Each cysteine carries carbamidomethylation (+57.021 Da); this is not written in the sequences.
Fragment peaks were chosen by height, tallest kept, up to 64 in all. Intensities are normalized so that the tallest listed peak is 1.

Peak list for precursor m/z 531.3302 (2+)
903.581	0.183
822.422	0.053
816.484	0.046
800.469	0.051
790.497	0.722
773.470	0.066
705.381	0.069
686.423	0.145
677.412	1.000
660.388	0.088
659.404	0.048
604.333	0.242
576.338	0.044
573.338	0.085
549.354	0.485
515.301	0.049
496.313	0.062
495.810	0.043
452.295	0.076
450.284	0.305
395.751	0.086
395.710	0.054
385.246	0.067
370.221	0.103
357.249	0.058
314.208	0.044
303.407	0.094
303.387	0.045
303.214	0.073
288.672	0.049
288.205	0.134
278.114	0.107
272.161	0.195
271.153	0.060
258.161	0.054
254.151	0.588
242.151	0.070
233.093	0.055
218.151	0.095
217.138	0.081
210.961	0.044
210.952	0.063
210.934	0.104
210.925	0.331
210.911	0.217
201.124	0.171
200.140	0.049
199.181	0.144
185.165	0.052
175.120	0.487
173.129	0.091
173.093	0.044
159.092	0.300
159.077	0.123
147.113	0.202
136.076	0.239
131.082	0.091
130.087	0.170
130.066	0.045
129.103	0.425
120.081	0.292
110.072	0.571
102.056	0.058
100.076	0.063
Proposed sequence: ASLLQVFKR
Match confidence: 0.99
Calculated mass: 1060.6393 Da
Error: +6.1 ppm
Cleavages seen: 8 of 8
Taxon: Drosophila melanogaster
Observed mass: 1060.646 Da
Order not shown by the fragments: none
Matched peaks:
m/z 120.081: imm. F
m/z 131.082: a2
m/z 159.077: b2
m/z 173.129: int. SL-CO
m/z 175.120: y1
m/z 201.124: int. SL
m/z 242.151: int. LQ
m/z 254.151: b3-H2O
m/z 272.161: b3
m/z 303.214: y2
m/z 314.208: int. SLL
m/z 357.249: a4
m/z 385.246: b4
m/z 395.751: y6 2+
m/z 450.284: y3
m/z 452.295: y7 2+
m/z 495.810: y8 2+
m/z 549.354: y4
m/z 660.388: y5-NH3
m/z 677.412: y5
m/z 773.470: y6-NH3
m/z 790.497: y6
m/z 903.581: y7

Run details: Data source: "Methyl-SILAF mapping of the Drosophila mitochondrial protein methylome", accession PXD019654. Organism of origin: Drosophila melanogaster. The digest was prepared with trypsin. The data were collected using HCD fragmentation.